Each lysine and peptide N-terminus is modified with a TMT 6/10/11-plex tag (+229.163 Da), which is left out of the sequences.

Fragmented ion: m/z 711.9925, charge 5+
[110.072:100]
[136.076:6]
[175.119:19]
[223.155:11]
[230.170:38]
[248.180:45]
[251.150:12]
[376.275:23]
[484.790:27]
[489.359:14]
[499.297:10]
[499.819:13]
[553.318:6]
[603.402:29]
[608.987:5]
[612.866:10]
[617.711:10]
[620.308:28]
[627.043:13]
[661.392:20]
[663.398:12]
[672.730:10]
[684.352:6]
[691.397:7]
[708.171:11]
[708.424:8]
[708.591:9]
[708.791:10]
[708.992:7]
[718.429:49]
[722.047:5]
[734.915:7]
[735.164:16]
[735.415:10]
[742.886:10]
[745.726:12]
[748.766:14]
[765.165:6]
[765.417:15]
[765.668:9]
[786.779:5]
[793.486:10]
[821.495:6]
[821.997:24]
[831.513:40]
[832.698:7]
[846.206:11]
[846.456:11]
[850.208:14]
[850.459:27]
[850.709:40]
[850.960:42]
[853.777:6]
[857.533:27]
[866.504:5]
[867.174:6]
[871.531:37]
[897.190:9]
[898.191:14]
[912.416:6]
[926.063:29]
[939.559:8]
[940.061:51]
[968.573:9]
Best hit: STSDYEQSKPSRPELAPPEAAKPVQR - highly likely, 90%
Modifications: only the fixed ones
Calculated mass: 3554.9301 Da
Share of listed intensity explained: 20%
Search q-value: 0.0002
Observed mass: 3554.926 Da
Ions assigned: 136.076 (imm. Y), 175.119 (y1), 230.170 (intact tag), 499.297 (y4), 499.819 (y7++), 608.987 (b12+++), 612.866 (y9++), 620.308 (b4), 661.392 (y10++), 684.352 (b14+++), 691.397 (y17+++), 708.591 (precursor-NH3^5), 708.791 (precursor-NH3^5 M+1), 708.992 (precursor-NH3^5 M+2), 722.047 (b15+++), 742.886 (b9++), 745.726 (b16+++), 866.504 (y14++), 912.416 (b6)

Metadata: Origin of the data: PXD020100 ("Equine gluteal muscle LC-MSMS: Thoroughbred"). The origin of the sample is Equus caballus. The sample: strain: Thoroughbred; material: gluteus medius muscle; mixed groups: 5 RER-susceptible and 5 control horses in one TMT11 multiplex. The protease used was trypsin. The mass spectrometer used for acquisition was Q Exactive HF.